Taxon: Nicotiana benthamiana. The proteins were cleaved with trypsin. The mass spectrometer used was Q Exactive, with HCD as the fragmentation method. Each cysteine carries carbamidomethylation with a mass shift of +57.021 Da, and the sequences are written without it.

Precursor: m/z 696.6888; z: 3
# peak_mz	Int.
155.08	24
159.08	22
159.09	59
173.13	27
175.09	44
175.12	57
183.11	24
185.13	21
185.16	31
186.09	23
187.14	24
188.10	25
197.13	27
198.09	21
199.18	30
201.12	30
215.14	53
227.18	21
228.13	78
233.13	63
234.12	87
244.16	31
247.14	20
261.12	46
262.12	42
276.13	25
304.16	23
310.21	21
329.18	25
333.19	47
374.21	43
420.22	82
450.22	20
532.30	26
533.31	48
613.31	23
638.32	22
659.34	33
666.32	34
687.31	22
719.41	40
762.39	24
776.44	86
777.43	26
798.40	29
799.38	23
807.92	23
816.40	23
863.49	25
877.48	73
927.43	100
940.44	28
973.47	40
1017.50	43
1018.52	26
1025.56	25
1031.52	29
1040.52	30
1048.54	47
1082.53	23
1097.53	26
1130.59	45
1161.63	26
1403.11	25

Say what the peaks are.
333.19: y2+ +WK, 420.22: y3+ +S, 533.31: y4+ +I, 719.41: y6+ +SV, 776.44: y7+ +G, 877.48: y8+ +T, 1048.54: y10+ +GN, 1161.63: y11+ +L, 262.12: b2+ +NF, 613.31: b5+ +TLH, 799.38: b7+ +EG, 927.43: b8+ +Q, 1040.52: b9+ +L, 1097.53: b10+ +G, 1031.52: y10-NH3+, 798.40: y15-NH3++, 234.12: a2+, 159.09: imm(W)

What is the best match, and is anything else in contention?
{"NFTLHEGQLGNTGSVISWK": "confident"}

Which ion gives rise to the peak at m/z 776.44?
m/z: 776.44 | Ion: y7+ | Description: the last 7 residues (GSVISWK), charge 1+

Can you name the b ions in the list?
b2, b5, b7, b8, b9 and b10.

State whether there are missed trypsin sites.
No missed sites.

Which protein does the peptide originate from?
MLP-like protein 43 (A0A5B9Y6Q5), residues 41 to 59.